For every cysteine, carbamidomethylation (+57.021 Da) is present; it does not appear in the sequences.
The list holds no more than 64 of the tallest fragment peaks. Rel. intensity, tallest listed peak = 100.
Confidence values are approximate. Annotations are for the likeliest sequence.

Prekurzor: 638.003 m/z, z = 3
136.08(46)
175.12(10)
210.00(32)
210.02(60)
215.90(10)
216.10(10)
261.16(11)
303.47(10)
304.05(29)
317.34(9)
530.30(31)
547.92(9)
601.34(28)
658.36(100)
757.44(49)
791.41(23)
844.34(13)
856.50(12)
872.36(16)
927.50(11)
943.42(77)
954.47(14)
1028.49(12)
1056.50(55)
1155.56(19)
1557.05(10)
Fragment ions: [(175.12, "y1 +R"), (530.30, "y6"), (601.34, "y7 +A"), (658.36, "y8 +G"), (757.44, "y9 +V"), (856.50, "y10 +V"), (943.42, "b8"), (1056.50, "b9 +I"), (1155.56, "b10 +V"), (136.08, "imm(Y)")]
Possible sequences:
  VIDHEYDAIVVGAGGAGLR | probable
Modified residues: none
Theoretical neutral mass: 1910.9850 Da
Matched intensity: 60%
Bond coverage: 7 of 18
Protein: Succinate dehydrogenase [ubiquinone] flavoprotein subunit, mitochondrial (TGME49_215590, A0A125YI83)
Position in protein: 69-87
Precursor neutral mass: 1910.987 Da

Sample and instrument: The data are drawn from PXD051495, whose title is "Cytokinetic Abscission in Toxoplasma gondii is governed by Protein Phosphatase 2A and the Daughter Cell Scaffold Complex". The sample comes from Toxoplasma gondii. Enzyme used for proteolysis: trypsin. Spectra from Q Exactive HF.